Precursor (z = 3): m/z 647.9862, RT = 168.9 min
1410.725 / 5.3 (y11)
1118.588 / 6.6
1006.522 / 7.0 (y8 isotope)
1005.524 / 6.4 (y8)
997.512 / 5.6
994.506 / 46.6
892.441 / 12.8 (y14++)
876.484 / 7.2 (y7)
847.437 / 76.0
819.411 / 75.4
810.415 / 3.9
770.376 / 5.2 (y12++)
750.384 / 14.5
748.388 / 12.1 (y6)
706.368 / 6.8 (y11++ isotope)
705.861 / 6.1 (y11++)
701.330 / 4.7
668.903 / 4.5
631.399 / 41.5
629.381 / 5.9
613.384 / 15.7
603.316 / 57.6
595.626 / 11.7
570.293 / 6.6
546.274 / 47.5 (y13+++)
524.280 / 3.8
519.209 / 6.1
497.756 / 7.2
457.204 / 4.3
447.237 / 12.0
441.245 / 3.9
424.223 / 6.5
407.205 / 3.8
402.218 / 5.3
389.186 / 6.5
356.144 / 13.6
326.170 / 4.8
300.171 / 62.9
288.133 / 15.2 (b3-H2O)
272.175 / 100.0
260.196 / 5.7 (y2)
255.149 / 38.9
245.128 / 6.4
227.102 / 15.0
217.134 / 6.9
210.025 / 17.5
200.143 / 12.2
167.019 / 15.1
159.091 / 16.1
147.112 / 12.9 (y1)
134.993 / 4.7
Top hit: ASFPEEYLEKVEEMLK, probability 90%
Calculated mass: 1940.9441 Da | Mass error: -3.8 ppm | Intensity explained: 17% | Backbone bonds with an ion: 9 of 15 | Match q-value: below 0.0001 | Neutral mass: 1940.937 Da
Probable second peptide in the scan: WLFPFPVEMK (2+), giving b2 300.17, b3 447.24, y5 603.32, y6 750.38, y7 847.44, y8 994.51

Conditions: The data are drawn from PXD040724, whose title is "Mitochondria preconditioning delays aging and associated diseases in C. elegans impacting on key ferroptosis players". Organism: Caenorhabditis elegans. About 4000 worms per sample lysed with a TissueLyser II, in-solution tryptic digestion, micro-SPE clean-up, LC-MS/MS on a Q Exactive. Recorded for this sample: material: whole worms; extract: tryptic digest of worm lysate. Digest: trypsin. Spectra were acquired on Q Exactive.